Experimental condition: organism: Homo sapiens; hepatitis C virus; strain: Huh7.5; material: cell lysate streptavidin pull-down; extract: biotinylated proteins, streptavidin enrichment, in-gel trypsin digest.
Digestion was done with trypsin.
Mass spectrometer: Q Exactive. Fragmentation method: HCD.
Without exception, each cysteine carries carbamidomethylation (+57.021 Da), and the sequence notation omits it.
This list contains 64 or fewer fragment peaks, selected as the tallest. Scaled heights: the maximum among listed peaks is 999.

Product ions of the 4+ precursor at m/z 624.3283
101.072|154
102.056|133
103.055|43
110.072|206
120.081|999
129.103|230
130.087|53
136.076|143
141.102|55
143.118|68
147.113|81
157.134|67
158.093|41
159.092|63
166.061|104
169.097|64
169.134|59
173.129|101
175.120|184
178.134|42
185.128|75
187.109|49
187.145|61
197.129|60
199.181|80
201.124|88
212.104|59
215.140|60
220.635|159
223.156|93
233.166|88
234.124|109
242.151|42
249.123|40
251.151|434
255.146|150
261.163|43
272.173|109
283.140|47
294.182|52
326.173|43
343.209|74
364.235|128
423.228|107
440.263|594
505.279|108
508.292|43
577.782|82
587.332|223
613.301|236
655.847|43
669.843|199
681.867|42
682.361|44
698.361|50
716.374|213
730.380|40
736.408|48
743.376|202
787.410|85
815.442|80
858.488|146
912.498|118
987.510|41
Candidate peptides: not identified
Measured neutral mass: 2493.284 Da